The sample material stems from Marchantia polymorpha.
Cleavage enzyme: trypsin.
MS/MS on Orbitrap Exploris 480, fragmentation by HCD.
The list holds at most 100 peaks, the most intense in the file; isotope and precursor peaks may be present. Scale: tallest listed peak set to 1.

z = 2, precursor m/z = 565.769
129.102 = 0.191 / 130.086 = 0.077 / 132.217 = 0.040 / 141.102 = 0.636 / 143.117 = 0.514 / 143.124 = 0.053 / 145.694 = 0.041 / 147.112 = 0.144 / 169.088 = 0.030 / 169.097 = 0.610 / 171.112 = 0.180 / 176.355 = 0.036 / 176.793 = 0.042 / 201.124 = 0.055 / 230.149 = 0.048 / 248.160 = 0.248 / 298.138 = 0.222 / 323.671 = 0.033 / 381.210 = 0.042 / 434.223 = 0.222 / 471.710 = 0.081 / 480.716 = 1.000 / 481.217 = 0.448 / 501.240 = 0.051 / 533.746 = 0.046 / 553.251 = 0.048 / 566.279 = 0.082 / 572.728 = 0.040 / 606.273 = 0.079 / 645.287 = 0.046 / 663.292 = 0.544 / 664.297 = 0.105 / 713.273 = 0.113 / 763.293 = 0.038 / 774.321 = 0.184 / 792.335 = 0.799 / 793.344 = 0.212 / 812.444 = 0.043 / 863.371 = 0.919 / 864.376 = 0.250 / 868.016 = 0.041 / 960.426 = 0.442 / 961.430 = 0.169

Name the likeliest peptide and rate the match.
1. AVPAEGGDGETK, high

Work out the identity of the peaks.
y1-H2O (129.102) | y1-NH3 (130.086) | int(PA-CO) (141.102) | a2 (143.117) | y1 (147.112) | int(PA) (169.097) | b2 (171.112) | y2-H2O (230.149) | y2 (248.160) | int(PAE) (298.138) | y4 (434.223) | y10-H2O(2+) (471.710) | y10(2+) (480.716) | y10(2+) M+1 (481.217) | y6 (606.273) | y7-H2O (645.287) | y7 (663.292) | y7 M+1 (664.297) | y8-H2O (774.321) | y8 (792.335) | y8 M+1 (793.344) | y9 (863.371) | y9 M+1 (864.376) | y10 (960.426) | y10 M+1 (961.430)

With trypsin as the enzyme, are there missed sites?
The peptide contains none.

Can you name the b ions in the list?
b2.